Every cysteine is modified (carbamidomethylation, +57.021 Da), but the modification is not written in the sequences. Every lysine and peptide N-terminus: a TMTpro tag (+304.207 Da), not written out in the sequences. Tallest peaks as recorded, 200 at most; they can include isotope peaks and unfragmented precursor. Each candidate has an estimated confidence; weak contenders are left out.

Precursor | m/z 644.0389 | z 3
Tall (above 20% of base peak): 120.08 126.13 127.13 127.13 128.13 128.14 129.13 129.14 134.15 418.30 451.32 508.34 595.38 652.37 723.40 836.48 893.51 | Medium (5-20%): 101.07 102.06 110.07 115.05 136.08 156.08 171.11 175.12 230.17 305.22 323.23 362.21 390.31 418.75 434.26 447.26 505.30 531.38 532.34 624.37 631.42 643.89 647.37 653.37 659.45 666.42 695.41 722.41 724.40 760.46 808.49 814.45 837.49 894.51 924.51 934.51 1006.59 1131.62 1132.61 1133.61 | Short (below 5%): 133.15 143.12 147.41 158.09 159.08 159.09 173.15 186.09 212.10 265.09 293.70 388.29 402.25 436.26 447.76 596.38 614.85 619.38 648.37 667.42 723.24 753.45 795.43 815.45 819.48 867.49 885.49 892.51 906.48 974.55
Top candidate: EAFAIGLGGGSASGK, secure
Mods: only the fixed ones
Mass error: +6.8 ppm
Share of listed intensity explained: 78%
Bonds covered: 13 of 14
From protein: Uridine-cytidine kinase-like 1 (Uckl1, Q91YL3)
Location: 97-111
Species: Mus musculus
Observed mass: 1929.095 Da
Fragment annotation: 451.32 y1 | 508.34 y2 | 595.38 y3 | 666.42 y4 | 753.45 y5 | 867.49 y7 | 924.51 y8 | 434.26 b1 | 505.30 b2 | 652.37 b3 | 723.40 b4 | 836.48 b5 | 893.51 b6 | 1006.59 b7 | 624.37 a3 | 695.41 a4 | 808.49 a5 | 115.05 int(GG) | 143.12 int(IG-CO) | 159.08 int(SA) | 171.11 int(IG) | 102.06 imm. E | 120.08 imm. F | 305.22 whole tag | 126.13 reporter | 127.13 reporter | 127.13 reporter | 128.13 reporter | 128.14 reporter | 129.13 reporter | 129.14 reporter | 133.15 reporter | 134.15 reporter | 596.38 y3 iso1 | 653.37 b3 iso1 | 667.42 y4 iso1 | 724.40 b4 iso1 | 837.49 b5 iso1 | 894.51 b6 iso1

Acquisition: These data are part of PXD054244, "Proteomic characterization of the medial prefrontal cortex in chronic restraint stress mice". Taxonomy: Mus musculus. The sample: material: medial prefrontal cortex. The protease here was trypsin. The spectra were recorded on Orbitrap Fusion Lumos.